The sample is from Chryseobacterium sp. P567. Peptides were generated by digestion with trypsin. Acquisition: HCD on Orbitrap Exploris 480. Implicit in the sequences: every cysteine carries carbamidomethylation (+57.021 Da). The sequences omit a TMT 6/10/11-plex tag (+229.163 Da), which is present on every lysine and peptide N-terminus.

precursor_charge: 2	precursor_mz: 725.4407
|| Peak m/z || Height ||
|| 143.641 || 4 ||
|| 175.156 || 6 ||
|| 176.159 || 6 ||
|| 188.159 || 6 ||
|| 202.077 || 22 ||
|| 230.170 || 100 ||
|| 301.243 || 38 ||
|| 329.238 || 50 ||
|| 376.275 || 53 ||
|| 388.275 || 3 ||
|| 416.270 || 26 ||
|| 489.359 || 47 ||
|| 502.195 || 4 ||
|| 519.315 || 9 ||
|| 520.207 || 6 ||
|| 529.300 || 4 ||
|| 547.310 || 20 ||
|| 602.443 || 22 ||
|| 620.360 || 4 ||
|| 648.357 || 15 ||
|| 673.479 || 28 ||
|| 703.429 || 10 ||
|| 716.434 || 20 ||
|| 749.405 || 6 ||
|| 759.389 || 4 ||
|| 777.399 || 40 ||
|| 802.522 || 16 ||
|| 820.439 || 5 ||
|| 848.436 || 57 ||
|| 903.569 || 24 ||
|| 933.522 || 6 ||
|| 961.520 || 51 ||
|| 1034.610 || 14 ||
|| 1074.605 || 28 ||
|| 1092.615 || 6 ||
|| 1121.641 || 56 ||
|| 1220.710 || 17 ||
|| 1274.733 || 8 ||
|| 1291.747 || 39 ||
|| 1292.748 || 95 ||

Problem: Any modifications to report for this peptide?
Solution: The answer is no.

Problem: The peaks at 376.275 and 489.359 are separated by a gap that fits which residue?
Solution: With a residue mass of 113.084, leucine or isoleucine (L/I) matches the gap of 113.084.

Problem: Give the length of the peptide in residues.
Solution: Residue count: 9.

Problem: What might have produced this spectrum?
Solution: VSMTEAILK [99%]

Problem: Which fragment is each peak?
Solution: 230.170 (tag ion) | 301.243 (a(1)) | 329.238 (b(1)) | 376.275 (y(1)) | 388.275 (a(2)) | 416.270 (b(2)) | 489.359 (y(2)) | 519.315 (a(3)) | 529.300 (b(3)-H2O) | 547.310 (b(3)) | 602.443 (y(3)) | 620.360 (a(4)) | 648.357 (b(4)) | 673.479 (y(4)) | 716.434 (parent-H2O 2+) | 749.405 (a(5)) | 759.389 (b(5)-H2O) | 777.399 (b(5)) | 802.522 (y(5)) | 820.439 (a(6)) | 848.436 (b(6)) | 903.569 (y(6)) | 933.522 (a(7)) | 961.520 (b(7)) | 1034.610 (y(7)) | 1074.605 (b(8)) | 1121.641 (y(8))

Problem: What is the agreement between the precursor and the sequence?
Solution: The calculated value is m/z 725.4412, and the resulting error is -0.7 ppm.